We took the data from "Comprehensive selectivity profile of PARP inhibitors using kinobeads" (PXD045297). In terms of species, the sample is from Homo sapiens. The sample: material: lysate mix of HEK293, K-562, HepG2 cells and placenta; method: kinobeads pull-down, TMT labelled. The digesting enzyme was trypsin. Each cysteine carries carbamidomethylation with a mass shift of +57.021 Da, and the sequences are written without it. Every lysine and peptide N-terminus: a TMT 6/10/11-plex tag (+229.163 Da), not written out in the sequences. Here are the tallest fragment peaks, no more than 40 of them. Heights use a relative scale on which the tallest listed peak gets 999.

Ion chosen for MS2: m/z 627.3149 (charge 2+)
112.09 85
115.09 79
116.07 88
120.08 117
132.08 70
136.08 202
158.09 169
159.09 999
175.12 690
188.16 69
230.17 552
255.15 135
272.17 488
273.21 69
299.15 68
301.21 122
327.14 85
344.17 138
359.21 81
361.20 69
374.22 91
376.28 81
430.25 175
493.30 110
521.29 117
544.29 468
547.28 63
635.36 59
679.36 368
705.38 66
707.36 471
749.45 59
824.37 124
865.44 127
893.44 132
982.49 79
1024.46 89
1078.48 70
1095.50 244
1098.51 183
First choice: AENYWWR
Probability: 99%
PTMs: only the fixed ones
Formula: C57[13C]4H81N14[15N]O14
Error: -3.1 ppm
Measured neutral mass: 1252.615 Da
Residues the ladder does not order: none
Peak annotations:
159.09: immonium W
175.12: y1
230.17: tag ion
707.36: b4
544.29: b3
679.36: a4
136.08: immonium Y
430.25: b2
158.09: y1-NH3
344.17: y2-NH3
893.44: b5
865.44: a5
301.21: b1
112.09: immonium R-NH3
273.21: a1
361.20: y2
547.28: y3